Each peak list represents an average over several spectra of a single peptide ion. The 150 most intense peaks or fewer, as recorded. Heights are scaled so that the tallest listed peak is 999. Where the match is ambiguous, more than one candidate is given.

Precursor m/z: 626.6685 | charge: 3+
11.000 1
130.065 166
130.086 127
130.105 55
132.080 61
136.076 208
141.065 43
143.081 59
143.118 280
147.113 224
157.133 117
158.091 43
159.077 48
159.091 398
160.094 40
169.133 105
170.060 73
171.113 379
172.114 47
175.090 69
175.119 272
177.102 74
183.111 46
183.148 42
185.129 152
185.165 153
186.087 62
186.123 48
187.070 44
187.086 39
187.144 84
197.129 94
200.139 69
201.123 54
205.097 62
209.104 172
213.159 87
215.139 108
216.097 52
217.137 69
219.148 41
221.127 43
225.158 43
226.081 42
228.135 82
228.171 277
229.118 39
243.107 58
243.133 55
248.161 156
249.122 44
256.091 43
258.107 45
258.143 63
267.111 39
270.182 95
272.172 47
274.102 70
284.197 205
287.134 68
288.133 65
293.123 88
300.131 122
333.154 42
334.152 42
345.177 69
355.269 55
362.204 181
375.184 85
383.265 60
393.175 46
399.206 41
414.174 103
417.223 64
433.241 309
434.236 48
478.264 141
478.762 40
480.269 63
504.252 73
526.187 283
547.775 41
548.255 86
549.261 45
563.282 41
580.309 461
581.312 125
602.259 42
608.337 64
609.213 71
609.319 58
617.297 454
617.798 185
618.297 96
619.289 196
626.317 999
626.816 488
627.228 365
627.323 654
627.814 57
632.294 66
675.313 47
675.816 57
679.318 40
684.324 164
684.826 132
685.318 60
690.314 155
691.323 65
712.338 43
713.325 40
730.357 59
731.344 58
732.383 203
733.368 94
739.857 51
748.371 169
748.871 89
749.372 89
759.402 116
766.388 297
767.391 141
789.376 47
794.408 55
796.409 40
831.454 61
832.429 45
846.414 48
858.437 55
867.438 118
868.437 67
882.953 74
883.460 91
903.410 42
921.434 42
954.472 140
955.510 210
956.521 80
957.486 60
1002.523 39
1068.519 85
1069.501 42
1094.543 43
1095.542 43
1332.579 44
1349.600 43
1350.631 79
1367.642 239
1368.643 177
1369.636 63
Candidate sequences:
* LGIVKPW[Oxidation]NSTWFANTK 90%
* LGIVKP[Oxidation]WNSTWFANTK 10%
Matched intensity: 35%
Organism: Escherichia coli
Stretches of unproven order: P6-W7
Peak annotations for the first candidate:
  130.086 y1-NH3
  143.118 a2
  147.113 y1
  159.091 W immonium
  160.094 W immonium M+1
  171.113 b2
  172.114 b2 M+1
  248.161 y2
  270.182 int GIV
  284.197 b3
  287.134 int ANT
  333.154 int FAN
  345.177 y3-NH3
  355.269 a4
  362.204 y3
  375.184 y6-NH3++
  383.265 b4
  414.174 int PW[Oxidation]N
  433.241 y4
  563.282 y5-NH3
  580.309 y5
  581.312 y5 M+1
  602.259 int PW[Oxidation]NST
  675.313 y11-H2O++
  675.816 y11-NH3++
  684.324 y11++
  684.826 y11++ M+1
  685.318 y11++ M+2
  739.857 y12-NH3++
  748.371 y12++
  748.871 y12++ M+1
  749.372 y12++ M+2
  766.388 y6
  767.391 y6 M+1
  867.438 y7
  868.437 y7 M+1
  882.953 y15++
  883.460 y15++ M+1
  954.472 y8
  1068.519 y9
  1367.642 y11
  1368.643 y11 M+1
  1369.636 y11 M+2

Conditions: The specimen is from Escherichia coli. Fragmentation method: HCD.